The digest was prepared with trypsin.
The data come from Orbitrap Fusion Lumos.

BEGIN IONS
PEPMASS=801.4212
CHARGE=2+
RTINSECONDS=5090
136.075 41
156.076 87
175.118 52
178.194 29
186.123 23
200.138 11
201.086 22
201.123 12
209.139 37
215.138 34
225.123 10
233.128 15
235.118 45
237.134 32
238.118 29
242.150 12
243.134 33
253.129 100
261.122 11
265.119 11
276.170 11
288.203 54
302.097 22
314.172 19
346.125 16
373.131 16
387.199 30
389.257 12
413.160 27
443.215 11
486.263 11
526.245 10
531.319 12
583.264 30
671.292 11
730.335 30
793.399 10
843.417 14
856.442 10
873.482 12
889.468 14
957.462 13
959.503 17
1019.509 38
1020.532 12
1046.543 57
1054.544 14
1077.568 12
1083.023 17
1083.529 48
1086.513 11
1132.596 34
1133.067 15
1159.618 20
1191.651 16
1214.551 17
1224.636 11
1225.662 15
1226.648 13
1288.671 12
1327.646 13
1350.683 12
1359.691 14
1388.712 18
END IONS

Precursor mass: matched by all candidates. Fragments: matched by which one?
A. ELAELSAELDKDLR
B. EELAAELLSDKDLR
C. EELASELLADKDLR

Option: A; peptide: ELAELSAELDKDLR. Matches (b and y ions) = 12 for A, 5 for B and 5 for C.

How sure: 0.99
Peak assignments: [(175.118, "y1"), (288.203, "y2"), (531.319, "y4"), (959.503, "y8"), (1046.543, "y9"), (1159.618, "y10"), (1288.671, "y11"), (1359.691, "y12"), (243.134, "b2"), (314.172, "b3"), (443.215, "b4"), (843.417, "b8"), (225.123, "b2-H2O"), (215.138, "a2")]